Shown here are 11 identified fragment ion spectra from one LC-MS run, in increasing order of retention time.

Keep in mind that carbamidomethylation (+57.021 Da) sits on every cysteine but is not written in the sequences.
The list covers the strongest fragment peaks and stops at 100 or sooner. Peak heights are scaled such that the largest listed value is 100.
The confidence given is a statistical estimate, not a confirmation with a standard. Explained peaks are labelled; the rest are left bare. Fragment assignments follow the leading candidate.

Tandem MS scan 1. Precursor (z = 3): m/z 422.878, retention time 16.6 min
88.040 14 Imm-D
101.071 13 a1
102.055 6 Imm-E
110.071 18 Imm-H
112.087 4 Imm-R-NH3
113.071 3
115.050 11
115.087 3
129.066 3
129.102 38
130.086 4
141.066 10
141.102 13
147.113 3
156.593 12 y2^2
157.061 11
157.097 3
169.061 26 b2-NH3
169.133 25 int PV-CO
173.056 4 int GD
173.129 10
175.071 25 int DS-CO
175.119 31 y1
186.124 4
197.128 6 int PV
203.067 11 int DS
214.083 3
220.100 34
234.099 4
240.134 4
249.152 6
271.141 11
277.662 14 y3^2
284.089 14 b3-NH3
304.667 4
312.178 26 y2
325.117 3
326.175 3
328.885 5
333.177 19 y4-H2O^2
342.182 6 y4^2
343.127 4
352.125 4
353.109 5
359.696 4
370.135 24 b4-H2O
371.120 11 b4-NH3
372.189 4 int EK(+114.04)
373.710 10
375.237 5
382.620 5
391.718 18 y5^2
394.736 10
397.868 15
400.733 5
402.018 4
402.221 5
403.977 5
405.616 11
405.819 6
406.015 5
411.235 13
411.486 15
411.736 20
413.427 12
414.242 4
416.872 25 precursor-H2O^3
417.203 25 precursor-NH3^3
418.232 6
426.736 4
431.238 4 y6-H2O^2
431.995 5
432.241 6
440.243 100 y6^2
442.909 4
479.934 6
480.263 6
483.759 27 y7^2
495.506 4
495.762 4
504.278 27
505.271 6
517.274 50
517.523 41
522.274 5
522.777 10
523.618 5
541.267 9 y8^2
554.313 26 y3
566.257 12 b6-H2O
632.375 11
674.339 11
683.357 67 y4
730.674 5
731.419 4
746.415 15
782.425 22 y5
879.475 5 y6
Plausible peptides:
- QGDSPVEK(+114.04)HR (0.99)
Monoisotopic mass: 1265.6113 Da
From protein: Baculoviral IAP repeat-containing protein 2 (Birc2, Q62210)
Location: 95-104
Neutral mass: 1265.612 Da

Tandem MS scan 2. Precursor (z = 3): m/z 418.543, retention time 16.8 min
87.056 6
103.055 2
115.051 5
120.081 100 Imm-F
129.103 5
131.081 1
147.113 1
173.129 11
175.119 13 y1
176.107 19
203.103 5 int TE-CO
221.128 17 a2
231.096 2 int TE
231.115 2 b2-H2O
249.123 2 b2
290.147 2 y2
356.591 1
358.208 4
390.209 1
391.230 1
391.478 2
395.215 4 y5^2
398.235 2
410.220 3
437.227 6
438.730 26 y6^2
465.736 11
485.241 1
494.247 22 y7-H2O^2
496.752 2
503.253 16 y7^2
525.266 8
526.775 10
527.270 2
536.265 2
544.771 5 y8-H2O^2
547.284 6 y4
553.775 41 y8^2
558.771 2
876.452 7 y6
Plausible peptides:
- FTESK(+114.04)EKDR (0.98)
Monoisotopic mass: 1252.6048 Da
Neutral mass: 1252.607 Da

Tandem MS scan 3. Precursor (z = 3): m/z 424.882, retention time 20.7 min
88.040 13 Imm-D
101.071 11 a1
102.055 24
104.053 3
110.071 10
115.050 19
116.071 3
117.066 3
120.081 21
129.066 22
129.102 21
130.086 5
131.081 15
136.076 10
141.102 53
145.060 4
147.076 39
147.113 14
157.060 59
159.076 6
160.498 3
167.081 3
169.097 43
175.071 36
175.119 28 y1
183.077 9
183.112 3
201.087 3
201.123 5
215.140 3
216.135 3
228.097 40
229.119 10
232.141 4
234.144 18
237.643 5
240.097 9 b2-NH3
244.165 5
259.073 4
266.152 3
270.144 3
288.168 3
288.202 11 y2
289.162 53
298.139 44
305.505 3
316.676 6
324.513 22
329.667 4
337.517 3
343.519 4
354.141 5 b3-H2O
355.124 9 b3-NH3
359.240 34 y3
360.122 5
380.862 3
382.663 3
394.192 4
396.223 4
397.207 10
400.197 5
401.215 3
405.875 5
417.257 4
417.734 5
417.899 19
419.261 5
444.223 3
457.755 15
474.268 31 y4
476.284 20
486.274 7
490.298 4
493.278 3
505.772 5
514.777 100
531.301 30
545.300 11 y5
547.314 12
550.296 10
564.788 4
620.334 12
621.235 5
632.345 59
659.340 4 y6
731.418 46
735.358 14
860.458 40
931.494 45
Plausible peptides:
- QQDK(+114.04)NADALR (0.90)
Monoisotopic mass: 1271.6218 Da
From protein: Proteasome activator complex subunit 4 (Psme4, Q5SSW2)
Location: 1132-1141
Neutral mass: 1271.624 Da

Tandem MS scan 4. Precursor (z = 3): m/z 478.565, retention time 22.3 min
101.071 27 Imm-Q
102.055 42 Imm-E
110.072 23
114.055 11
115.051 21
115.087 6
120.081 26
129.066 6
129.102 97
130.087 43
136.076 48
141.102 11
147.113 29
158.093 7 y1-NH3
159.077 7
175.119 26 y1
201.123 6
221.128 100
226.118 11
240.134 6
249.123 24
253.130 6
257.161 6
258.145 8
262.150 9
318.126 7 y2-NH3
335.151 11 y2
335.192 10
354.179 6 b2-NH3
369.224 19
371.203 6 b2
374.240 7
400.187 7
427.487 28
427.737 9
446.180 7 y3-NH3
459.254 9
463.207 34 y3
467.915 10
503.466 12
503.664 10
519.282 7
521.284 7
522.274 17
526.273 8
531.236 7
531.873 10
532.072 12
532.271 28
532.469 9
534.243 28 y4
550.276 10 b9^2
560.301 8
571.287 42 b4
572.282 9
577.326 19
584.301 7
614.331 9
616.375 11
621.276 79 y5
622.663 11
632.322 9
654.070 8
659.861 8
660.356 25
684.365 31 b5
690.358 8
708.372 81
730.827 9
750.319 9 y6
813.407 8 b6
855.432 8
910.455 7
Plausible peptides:
- K(+114.04)QAELESAQCR (0.99)
Monoisotopic mass: 1432.6729 Da
From protein: E3 ubiquitin-protein ligase RFWD3 (Rfwd3, Q8CIK8)
Location: 371-381
Neutral mass: 1432.673 Da

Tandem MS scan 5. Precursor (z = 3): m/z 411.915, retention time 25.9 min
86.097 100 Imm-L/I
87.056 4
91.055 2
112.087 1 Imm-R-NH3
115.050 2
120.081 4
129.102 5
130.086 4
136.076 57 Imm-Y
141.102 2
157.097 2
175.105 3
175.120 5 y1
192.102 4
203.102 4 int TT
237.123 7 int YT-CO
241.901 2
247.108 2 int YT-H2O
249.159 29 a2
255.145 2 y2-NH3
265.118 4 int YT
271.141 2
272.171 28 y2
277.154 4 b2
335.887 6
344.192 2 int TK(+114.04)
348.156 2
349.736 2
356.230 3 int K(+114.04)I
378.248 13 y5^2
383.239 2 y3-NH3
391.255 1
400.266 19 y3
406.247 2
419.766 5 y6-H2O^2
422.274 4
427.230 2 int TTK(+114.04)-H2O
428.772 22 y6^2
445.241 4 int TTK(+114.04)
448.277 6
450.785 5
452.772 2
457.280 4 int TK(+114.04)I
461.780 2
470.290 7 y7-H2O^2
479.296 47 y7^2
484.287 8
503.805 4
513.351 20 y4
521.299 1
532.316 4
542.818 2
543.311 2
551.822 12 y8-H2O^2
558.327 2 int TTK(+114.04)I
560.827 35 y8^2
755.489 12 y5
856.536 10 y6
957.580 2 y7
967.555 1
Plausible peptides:
- IYTTK(+114.04)IKPR (0.99)
Monoisotopic mass: 1232.7241 Da
From protein: AHNAK nucleoprotein (Ahnak, E9Q616)
Location: 125-133
Neutral mass: 1232.723 Da

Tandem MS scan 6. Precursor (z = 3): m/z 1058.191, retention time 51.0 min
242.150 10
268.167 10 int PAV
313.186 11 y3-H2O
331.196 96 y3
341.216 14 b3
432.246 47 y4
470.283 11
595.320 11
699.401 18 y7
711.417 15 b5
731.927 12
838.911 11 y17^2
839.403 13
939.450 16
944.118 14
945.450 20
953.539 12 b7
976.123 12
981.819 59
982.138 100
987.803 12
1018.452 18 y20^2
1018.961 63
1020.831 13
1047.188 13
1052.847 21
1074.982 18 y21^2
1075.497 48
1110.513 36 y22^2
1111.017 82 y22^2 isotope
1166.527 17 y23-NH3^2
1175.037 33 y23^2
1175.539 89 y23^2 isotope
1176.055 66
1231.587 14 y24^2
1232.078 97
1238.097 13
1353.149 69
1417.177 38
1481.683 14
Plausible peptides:
- VLQQK(+114.04)LEAIEDDSGRETDSSSAPAVTPSK (0.90)
Monoisotopic mass: 3171.5531 Da
From protein: Ubiquitin carboxyl-terminal hydrolase 14 (Usp14, Q9JMA1)
Location: 210-238
Neutral mass: 3171.551 Da

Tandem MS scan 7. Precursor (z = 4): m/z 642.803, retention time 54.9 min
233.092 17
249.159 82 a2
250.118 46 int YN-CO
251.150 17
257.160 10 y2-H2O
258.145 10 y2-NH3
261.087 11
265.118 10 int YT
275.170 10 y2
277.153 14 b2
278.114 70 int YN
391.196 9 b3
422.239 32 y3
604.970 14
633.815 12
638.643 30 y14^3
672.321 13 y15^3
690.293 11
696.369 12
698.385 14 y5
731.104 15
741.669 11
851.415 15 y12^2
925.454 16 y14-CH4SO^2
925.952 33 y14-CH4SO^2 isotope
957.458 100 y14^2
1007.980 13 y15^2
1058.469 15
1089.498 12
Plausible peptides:
- IYNYTPDM(+15.99)K(+114.04)REDVDYIFQK (0.90)
Monoisotopic mass: 2567.2002 Da
From protein: Macrophage metalloelastase (Mmp12, P34960)
Location: 122-140
Neutral mass: 2567.183 Da

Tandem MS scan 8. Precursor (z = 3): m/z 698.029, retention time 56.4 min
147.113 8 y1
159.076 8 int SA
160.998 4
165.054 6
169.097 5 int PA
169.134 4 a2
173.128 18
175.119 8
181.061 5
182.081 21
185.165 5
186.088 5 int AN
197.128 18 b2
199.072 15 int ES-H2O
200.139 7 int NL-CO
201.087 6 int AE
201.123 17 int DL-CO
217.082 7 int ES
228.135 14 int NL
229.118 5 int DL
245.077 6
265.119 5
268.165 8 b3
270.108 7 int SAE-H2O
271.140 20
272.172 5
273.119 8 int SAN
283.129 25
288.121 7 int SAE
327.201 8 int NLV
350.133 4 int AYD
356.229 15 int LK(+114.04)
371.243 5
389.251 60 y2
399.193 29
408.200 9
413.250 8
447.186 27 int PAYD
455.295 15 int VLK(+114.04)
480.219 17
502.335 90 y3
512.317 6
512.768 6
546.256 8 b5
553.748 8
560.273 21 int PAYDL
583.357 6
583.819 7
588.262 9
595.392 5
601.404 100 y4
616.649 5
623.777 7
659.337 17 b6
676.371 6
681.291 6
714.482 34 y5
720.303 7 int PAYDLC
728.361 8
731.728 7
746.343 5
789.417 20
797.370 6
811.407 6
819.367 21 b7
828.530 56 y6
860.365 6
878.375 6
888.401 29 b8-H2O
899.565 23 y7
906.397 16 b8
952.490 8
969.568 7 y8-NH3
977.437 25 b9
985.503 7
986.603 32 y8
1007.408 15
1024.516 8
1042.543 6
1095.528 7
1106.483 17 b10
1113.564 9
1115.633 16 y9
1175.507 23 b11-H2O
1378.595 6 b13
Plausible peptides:
- VPAYDLCSAESANLVLK(+114.04)K (0.95)
Monoisotopic mass: 2091.0670 Da
From protein: von Willebrand factor A domain-containing protein 5A (Vwa5a, Q99KC8)
Location: 639-656
Neutral mass: 2091.065 Da

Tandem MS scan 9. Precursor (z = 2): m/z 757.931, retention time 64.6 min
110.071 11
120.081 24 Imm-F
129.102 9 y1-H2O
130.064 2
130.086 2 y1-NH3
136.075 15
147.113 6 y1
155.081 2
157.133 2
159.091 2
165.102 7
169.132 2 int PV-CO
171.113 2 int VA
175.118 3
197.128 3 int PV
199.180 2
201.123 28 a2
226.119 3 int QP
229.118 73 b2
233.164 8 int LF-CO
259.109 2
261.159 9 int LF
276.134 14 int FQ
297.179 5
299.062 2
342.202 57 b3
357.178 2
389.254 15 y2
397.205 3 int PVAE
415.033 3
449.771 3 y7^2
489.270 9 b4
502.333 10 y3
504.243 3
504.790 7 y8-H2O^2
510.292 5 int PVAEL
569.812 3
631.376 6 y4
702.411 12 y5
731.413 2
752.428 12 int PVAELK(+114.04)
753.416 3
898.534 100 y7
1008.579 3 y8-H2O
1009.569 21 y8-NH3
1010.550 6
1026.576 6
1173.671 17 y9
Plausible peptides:
- DLLFQPVAELK(+114.04)K (0.99)
Monoisotopic mass: 1513.8504 Da
From protein: ATP-dependent 6-phosphofructokinase, platelet type (Pfkp, Q9WUA3)
Location: 725-736
Neutral mass: 1513.847 Da

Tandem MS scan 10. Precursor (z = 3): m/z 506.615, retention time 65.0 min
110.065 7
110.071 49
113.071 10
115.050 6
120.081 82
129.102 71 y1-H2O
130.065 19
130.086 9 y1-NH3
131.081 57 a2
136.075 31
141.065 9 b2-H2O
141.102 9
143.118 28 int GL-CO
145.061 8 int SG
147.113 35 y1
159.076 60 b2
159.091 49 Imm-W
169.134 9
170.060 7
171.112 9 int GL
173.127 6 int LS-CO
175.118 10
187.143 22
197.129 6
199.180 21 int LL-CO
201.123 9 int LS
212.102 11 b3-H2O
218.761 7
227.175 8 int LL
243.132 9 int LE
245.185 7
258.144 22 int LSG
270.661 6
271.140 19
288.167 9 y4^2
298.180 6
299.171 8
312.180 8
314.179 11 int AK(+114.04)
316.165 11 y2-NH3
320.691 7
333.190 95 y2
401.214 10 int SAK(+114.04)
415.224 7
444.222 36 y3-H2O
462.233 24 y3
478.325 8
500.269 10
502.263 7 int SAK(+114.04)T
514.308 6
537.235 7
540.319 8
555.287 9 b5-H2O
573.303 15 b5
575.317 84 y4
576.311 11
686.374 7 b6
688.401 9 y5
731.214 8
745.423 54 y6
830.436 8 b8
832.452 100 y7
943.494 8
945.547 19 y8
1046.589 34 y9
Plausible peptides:
- ASAK(+114.04)TLSGLLEWK (0.99)
Monoisotopic mass: 1516.8249 Da
From protein: Heterogeneous nuclear ribonucleoprotein L-like (Hnrnpll, Q921F4)
Location: 541-553
Neutral mass: 1516.823 Da

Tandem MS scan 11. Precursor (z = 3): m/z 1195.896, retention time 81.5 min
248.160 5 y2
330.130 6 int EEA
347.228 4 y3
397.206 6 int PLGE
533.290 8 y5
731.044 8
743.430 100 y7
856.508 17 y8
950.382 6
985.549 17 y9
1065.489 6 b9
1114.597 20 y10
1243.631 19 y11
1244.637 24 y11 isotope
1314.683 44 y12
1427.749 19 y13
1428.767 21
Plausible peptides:
- ISSSK(+114.04)ADDFSCEQEEAFLLAEEEIPLGEVTK (0.90)
Monoisotopic mass: 3584.6716 Da
From protein: Next to BRCA1 gene 1 protein (Nbr1, P97432)
Location: 496-526
Neutral mass: 3584.666 Da

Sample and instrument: The sample was prepared from Mus musculus. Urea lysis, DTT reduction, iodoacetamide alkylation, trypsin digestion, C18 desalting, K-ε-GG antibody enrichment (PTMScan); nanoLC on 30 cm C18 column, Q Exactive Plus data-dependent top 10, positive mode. Sample details: material: macrophages; treatment: interleukin-4; extract: K-ε-GG ubiquitin remnant peptide enrichment. The digesting enzyme was trypsin. Which fragmentation method? HCD.